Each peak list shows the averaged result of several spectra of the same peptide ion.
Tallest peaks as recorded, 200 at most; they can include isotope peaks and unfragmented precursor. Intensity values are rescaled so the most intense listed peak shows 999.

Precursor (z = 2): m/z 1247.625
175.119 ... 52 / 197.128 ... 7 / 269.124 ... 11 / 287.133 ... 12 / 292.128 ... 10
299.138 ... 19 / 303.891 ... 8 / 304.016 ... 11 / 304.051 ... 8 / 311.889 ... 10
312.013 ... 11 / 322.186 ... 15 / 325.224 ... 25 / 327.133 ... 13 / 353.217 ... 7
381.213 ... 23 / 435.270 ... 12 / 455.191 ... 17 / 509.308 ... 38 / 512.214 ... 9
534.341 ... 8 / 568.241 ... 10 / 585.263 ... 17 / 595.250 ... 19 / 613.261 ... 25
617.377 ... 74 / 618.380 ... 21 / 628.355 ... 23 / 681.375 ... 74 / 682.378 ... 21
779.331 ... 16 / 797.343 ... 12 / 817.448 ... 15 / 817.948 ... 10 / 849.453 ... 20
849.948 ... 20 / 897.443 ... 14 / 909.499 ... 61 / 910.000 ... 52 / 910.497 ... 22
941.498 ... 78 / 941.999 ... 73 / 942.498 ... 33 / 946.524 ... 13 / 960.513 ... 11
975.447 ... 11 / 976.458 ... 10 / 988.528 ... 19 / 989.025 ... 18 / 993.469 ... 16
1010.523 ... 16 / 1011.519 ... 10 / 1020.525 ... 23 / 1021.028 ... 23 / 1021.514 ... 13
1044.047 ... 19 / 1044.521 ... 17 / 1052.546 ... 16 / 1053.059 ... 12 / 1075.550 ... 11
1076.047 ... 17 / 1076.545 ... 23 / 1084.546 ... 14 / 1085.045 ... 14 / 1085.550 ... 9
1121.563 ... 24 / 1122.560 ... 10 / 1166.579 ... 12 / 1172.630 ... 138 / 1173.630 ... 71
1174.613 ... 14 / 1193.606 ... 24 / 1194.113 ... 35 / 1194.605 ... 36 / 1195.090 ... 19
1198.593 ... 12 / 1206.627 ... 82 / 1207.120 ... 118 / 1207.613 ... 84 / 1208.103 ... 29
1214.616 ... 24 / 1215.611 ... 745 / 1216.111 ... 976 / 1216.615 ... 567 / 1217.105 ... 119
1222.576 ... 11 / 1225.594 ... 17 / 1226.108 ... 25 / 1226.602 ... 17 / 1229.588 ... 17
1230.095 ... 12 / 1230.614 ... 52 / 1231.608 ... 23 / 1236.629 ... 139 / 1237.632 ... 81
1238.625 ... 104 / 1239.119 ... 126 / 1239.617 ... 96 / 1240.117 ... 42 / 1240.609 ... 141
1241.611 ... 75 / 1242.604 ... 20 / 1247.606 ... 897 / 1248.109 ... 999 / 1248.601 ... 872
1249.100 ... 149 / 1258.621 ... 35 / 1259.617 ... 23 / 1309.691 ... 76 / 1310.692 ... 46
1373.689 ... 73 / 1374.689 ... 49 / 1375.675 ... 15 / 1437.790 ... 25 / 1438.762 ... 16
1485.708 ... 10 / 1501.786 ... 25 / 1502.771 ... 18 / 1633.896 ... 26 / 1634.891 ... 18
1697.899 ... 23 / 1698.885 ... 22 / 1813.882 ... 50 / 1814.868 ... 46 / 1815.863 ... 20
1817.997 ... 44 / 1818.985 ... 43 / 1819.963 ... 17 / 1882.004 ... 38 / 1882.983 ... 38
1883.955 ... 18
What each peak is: y1+ at 175.119 | internal-QGT-H2O at 269.124 | internal-QGT at 287.133 | a2+ at 299.138 | y2+ at 322.186 | internal-PVK at 325.224 | b2+ at 327.133 | internal-PSPV at 381.213 | y3+ at 435.270 | b3+ at 455.191 | internal-PSPVK at 509.308 | b4+ at 512.214 | y4+ at 534.341 | a5+ at 585.263 | b5-H2O+ at 595.250 | b5+ at 613.261 | y5-CH4SO+ at 617.377 | y5-CH4SO+ M+1 at 618.380 | y5+ at 681.375 | y5+ M+1 at 682.378 | b7-H2O+ at 779.331 | b7+ at 797.343 | y14-CH4SO++ at 817.448 | y14-CH4SO++ M+1 at 817.948 | y14++ at 849.453 | y14++ M+1 at 849.948 | y7+ at 897.443 | y16-CH4SO++ at 909.499 | y16-CH4SO++ M+1 at 910.000 | y16-CH4SO++ M+2 at 910.497 | y16++ at 941.498 | y16++ M+1 at 941.999 | y16++ M+2 at 942.498 | y8-CH4SO+ at 946.524 | b9-H2O+ at 975.447 | b9-H2O+ M+1 at 976.458 | y18-CH4SO++ at 988.528 | y18-CH4SO++ M+1 at 989.025 | b9+ at 993.469 | y8+ at 1010.523 | y8+ M+1 at 1011.519 | y18++ at 1020.525 | y18++ M+1 at 1021.028 | y18++ M+2 at 1021.514 | y19-H2O++ at 1075.550 | y19-NH3++ at 1076.047 | y19-NH3++ M+1 at 1076.545 | y19++ at 1084.546 | y19++ M+1 at 1085.045 | y19++ M+2 at 1085.550 | b10+ at 1121.563 | b10+ M+1 at 1122.560 | y10-CH4SO+ at 1172.630 | y10-CH4SO+ M+1 at 1173.630 | precursor-CH4SO++ at 1215.611 | precursor-CH4SO++ M+1 at 1216.111 | precursor-CH4SO++ M+2 at 1216.615 | precursor-CH4SO++ M+3 at 1217.105 | a11+ at 1230.614 | a11+ M+1 at 1231.608 | y10+ at 1236.629 | y10+ M+1 at 1237.632 | precursor-H2O++ at 1238.625 | precursor-H2O++ M+1 at 1239.119 | precursor-H2O++ M+2 at 1239.617 | precursor-H2O++ M+3 at 1240.117 | b11-H2O+ at 1240.609 | b11-H2O+ M+1 at 1241.611 | b11-H2O+ M+2 at 1242.604 | b11+ at 1258.621 | b11+ M+1 at 1259.617 | y11-CH4SO+ at 1309.691 | y11-CH4SO+ M+1 at 1310.692 | y11+ at 1373.689 | y11+ M+1 at 1374.689 | y11+ M+2 at 1375.675 | y12-CH4SO+ at 1437.790 | y12+ at 1501.786 | y12+ M+1 at 1502.771 | y14-CH4SO+ at 1633.896 | y14-CH4SO+ M+1 at 1634.891 | y14+ at 1697.899 | y14+ M+1 at 1698.885 | b16+ at 1813.882 | b16+ M+1 at 1814.868 | b16+ M+2 at 1815.863 | y16-CH4SO+ at 1817.997 | y16-CH4SO+ M+1 at 1818.985 | y16-CH4SO+ M+2 at 1819.963 | y16+ at 1882.004 | y16+ M+1 at 1882.983 | y16+ M+2 at 1883.955
What it could be:
#1 YYQGTPSPVKHPELTDM[Oxidation]VIFR - confident
Formula: C114H172N28O33S
Calculated monoisotopic mass: 2493.2362 Da
Matched intensity: 60%
Backbone bonds with an ion: 15 of 20
Protein match: Isocitrate dehydrogenase [NADP] (icd, P08200)
Location: 133-153
Organism: Escherichia coli

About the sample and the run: This sample is of Escherichia coli origin. Fragmented by HCD.